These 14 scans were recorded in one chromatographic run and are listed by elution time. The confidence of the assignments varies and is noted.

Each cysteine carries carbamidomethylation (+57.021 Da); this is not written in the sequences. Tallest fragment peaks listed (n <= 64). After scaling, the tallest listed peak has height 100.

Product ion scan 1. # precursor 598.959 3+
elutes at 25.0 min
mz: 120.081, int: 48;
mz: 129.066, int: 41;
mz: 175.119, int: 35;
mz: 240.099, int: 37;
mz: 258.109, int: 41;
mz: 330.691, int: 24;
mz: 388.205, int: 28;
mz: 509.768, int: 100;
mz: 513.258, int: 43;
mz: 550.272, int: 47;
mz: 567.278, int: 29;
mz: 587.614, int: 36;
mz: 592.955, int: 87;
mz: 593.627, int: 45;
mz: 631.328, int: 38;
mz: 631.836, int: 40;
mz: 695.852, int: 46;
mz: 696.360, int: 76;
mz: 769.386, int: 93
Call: no confident match

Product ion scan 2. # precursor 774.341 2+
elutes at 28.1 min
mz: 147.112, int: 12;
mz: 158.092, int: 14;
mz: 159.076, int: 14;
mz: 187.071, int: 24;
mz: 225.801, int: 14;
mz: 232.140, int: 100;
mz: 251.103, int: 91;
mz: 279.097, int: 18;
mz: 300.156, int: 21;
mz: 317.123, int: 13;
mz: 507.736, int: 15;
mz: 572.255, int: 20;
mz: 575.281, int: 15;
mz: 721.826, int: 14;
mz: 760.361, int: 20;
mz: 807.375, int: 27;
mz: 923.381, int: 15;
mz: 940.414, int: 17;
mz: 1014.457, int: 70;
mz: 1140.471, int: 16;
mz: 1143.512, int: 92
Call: no confident match

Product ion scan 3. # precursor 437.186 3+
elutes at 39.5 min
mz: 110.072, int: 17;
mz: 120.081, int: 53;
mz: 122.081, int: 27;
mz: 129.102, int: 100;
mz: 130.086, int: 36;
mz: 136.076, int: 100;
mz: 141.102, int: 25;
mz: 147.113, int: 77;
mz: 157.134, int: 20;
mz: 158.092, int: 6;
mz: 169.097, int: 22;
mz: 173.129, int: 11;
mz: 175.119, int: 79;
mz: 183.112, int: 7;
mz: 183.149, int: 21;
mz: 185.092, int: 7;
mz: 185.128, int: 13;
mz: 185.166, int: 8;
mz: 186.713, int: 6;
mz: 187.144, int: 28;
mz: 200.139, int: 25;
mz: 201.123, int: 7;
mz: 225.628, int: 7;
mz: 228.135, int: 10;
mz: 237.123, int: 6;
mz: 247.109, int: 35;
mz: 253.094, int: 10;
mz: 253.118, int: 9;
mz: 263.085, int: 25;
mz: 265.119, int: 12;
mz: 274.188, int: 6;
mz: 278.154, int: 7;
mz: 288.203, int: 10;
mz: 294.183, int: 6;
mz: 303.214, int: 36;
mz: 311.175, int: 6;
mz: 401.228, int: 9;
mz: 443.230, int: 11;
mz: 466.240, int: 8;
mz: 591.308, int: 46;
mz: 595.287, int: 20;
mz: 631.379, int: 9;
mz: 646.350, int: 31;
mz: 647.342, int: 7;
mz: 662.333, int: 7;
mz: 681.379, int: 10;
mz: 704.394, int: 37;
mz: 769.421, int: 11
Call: unidentified

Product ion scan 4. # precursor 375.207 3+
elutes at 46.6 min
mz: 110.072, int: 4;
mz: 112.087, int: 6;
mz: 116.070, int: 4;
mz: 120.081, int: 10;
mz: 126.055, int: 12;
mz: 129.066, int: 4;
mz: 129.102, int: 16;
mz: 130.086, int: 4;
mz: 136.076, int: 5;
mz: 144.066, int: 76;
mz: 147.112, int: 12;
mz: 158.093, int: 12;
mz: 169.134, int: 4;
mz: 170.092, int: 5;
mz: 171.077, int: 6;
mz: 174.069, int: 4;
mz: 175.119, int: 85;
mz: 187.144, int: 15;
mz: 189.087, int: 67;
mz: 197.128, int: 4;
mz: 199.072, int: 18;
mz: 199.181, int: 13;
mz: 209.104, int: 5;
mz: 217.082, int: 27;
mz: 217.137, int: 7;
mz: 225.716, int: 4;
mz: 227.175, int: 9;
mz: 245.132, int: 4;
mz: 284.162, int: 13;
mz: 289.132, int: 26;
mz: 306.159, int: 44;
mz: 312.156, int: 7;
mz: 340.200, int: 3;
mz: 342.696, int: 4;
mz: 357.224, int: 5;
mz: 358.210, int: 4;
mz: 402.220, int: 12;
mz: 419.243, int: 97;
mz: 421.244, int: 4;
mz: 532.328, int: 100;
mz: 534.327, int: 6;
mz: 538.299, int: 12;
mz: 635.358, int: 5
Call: unidentified

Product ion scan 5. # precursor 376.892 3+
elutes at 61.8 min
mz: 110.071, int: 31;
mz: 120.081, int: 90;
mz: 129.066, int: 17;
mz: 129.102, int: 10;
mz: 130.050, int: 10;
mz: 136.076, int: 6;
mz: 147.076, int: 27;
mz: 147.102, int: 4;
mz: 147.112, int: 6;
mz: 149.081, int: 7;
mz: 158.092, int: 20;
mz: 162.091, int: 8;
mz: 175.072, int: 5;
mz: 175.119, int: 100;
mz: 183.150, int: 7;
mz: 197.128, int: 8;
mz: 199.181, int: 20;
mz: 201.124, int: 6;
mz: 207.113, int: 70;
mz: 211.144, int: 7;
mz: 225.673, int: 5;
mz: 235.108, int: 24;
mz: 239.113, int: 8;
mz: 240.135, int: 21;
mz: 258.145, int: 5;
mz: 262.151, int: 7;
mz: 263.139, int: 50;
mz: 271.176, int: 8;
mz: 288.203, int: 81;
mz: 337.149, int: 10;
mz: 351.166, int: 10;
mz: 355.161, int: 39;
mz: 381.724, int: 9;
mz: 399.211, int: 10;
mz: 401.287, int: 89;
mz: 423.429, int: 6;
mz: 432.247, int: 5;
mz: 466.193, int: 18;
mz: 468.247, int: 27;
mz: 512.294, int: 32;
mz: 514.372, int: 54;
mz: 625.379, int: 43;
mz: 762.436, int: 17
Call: EKDLELLIR
Assignment confidence: 95%
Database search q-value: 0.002
Ions assigned:
* 175.119 = y1
* 288.203 = y2
* 401.287 = y3
* 514.372 = y4
* 258.145 = b2
* 158.092 = y1-NH3
* 271.176 = y2-NH3
* 240.135 = b2-H2O
* 355.161 = b3-H2O
* 468.247 = b4-H2O

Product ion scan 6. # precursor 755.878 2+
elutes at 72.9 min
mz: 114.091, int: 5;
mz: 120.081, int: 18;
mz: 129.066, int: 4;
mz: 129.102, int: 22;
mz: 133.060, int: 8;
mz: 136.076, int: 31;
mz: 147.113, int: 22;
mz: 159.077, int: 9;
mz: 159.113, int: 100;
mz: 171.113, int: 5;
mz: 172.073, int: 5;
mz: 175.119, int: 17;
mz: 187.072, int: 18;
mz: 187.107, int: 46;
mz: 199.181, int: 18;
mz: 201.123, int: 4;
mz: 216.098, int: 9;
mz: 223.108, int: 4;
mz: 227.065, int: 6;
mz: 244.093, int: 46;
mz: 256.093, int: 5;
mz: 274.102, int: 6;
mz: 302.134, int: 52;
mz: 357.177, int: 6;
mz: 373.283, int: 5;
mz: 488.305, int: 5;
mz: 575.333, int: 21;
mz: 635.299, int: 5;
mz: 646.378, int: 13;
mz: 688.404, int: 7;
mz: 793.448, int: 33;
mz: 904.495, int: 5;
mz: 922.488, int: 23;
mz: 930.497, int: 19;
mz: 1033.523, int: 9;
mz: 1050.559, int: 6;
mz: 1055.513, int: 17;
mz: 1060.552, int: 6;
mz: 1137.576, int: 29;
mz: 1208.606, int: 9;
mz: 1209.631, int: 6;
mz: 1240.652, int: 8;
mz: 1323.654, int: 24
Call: not identified

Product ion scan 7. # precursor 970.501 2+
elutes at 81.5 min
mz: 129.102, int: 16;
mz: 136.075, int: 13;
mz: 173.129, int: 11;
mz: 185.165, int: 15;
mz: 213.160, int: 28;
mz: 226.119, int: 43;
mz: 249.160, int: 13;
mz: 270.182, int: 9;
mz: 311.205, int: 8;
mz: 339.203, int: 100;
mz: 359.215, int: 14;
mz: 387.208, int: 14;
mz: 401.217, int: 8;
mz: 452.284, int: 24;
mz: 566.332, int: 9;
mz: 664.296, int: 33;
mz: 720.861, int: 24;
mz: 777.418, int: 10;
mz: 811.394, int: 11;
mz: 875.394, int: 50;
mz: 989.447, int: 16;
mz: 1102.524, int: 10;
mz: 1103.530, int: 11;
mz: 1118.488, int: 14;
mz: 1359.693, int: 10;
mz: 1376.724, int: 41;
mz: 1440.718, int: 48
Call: not identified

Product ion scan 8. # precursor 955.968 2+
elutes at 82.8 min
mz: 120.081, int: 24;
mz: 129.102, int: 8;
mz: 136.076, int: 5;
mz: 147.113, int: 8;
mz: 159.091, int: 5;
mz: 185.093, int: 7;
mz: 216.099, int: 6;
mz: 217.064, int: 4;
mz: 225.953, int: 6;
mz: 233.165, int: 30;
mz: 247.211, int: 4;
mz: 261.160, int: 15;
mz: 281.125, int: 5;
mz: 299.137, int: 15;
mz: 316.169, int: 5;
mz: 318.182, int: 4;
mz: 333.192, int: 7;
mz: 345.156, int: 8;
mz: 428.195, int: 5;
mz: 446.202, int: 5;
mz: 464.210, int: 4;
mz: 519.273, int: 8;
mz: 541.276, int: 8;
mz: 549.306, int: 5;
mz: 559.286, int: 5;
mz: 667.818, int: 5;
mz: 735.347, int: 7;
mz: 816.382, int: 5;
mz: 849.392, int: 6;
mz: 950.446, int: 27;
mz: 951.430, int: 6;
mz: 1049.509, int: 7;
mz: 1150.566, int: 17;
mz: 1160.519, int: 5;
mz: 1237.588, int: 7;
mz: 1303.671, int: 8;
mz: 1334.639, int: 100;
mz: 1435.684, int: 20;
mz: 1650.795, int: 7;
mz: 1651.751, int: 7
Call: none found

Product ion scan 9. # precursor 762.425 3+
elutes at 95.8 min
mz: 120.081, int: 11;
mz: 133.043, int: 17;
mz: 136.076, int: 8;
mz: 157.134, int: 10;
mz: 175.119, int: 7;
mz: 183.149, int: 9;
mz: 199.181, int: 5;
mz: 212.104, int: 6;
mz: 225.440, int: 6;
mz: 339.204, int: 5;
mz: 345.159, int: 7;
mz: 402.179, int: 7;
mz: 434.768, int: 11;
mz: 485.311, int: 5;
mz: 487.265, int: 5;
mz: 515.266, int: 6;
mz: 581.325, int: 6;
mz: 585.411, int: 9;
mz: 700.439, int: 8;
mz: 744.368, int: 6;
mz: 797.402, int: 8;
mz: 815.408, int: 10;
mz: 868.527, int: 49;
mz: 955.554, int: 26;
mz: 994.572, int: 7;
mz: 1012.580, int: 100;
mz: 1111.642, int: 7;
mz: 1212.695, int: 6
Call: TGSVDVLM(ox)ELLRSDPIIVRR
Assignment confidence: 25%
Competing matches: other (75%)
Ions assigned:
* 175.119 = y1
* 868.527 = y7
* 434.768 = y7++
* 955.554 = y8
* 1111.642 = y9
* 815.408 = b15++

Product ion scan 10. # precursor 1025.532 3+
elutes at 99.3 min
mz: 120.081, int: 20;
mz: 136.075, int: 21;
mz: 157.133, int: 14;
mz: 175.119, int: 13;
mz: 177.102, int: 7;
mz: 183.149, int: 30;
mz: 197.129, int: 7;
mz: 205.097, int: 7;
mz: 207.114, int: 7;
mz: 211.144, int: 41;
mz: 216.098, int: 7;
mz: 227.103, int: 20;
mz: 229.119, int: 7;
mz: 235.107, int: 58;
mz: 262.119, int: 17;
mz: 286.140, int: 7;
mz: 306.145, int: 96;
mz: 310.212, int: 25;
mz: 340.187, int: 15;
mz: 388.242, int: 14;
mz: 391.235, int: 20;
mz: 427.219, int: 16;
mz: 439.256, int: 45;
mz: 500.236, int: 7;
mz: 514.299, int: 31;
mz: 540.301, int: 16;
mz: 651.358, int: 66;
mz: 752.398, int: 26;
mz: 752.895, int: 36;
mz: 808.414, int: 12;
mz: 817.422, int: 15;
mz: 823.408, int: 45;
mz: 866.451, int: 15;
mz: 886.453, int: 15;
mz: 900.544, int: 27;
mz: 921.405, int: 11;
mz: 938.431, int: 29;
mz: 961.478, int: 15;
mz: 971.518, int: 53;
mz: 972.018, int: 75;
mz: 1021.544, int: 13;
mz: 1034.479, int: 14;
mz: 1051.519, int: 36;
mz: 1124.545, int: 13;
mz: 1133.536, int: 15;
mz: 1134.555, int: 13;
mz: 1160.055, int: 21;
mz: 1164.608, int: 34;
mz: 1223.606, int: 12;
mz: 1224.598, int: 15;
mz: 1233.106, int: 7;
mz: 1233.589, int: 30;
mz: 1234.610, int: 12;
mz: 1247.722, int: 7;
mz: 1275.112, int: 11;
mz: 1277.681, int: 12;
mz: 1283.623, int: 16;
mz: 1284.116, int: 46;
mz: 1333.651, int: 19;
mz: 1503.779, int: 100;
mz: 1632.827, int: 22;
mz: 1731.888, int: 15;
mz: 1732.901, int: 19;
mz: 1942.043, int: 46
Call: unassigned

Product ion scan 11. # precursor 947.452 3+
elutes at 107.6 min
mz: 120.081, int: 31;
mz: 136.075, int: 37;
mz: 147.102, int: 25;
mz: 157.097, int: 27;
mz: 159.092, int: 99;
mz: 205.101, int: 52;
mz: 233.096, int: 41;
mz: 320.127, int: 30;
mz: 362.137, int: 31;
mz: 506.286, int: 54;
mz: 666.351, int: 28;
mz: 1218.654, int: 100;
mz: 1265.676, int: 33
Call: TMEWYVNNPDWWGDVSGALLPHPR
Assignment confidence: 60%
Competing matches: other (40%)
Ions assigned:
* 506.286 = y4
* 1218.654 = y12
* 233.096 = b2
* 362.137 = b3
* 205.101 = a2
* 136.075 = immonium Y
* 159.092 = immonium W

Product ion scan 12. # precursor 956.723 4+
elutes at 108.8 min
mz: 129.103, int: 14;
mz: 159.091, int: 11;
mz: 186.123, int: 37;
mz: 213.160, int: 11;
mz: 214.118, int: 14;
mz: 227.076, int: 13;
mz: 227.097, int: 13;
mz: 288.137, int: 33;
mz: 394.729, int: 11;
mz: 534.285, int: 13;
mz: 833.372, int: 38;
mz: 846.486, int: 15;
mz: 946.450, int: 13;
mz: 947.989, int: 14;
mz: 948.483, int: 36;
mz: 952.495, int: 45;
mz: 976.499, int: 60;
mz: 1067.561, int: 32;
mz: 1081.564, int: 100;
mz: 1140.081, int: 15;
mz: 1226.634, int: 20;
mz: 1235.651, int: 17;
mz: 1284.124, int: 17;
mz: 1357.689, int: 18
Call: NVPEGTYDAVIVDSSDPIGPAQELFEKPFFESVAR
Assignment confidence: 60%
Competing matches: other (40%)
Ions assigned:
* 952.495 = y8
* 947.989 = y16++
* 976.499 = y17++
* 1081.564 = y19++
* 214.118 = b2
* 186.123 = a2
* 213.160 = int VI

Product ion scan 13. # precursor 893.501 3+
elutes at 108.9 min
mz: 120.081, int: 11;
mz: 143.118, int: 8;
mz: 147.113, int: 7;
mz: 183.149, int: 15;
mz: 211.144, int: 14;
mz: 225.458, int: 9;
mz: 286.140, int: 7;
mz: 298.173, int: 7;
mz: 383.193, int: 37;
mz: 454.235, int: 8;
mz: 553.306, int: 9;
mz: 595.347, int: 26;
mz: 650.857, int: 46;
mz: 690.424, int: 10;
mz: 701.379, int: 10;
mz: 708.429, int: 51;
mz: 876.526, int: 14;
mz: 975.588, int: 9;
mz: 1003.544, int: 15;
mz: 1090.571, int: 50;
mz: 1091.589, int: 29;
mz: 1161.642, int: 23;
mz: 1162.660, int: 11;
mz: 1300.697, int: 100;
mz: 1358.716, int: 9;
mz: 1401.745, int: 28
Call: no peptide assigned

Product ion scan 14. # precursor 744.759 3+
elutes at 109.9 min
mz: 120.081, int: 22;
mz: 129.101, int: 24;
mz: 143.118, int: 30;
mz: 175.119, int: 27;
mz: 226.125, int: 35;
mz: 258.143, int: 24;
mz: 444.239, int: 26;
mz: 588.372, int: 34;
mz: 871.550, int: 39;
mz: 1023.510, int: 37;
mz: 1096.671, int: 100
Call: IGDSTLDLHALPQGLLSLLQK
Assignment confidence: 60%
Competing matches: other (40%)
Ions assigned:
* 588.372 = y5
* 871.550 = y8
* 1096.671 = y10
* 1023.510 = b10
* 129.101 = y1-H2O
* 143.118 = a2
* 258.143 = a3

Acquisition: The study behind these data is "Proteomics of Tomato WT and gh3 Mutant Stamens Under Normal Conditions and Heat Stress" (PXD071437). The biological material was derived from Solanum lycopersicum. Conditions of this sample: strain: Micro-Tom; material: stamens from 10 mm floral buds. The digest was prepared with trypsin. Acquired on Q Exactive.